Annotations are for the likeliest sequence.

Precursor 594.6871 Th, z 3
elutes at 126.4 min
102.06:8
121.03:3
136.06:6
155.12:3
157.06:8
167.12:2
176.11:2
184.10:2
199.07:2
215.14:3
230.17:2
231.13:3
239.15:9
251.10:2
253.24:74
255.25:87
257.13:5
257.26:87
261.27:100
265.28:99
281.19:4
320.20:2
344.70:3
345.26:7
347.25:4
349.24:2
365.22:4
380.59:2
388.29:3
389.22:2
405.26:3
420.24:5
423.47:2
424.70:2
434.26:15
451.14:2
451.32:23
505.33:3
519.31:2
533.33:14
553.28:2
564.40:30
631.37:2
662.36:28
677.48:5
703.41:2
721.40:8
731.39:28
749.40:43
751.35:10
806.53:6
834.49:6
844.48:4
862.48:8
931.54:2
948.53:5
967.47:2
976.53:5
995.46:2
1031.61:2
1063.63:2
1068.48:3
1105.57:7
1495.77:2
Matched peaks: y1+ +K(tmtpro) = 451.32 | y2+ +L = 564.40 | y3+ +I = 677.48 | y4+ +E = 806.53 | b1+ +(tmtpro)-E = 434.26 | b2+ +V = 533.33 | b3+ +E = 662.36 | b4+ +S = 749.40 | b5+ +L = 862.48 | b6+ +N = 976.53 | b7+ +E = 1105.57 | b4-H2O+ = 731.39 | b5-H2O+ = 844.48 | a2+ = 505.33 | a4+ = 721.40 | a5+ = 834.49 | a6+ = 948.53 | E immonium = 102.06
Sequences that fit:
  (tmtpro)-EVESLNEILK(tmtpro) 99%
Formula: C67[13C]14H138N14[15N]4O25; Precursor error: -2.1 ppm; Matched intensity: 30%; Bonds covered: 9 of 9

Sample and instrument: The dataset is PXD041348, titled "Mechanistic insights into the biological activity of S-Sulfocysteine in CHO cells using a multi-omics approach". The material is from Cricetulus griseus. The protease used was trypsin. MS/MS acquired on timsTOF Pro.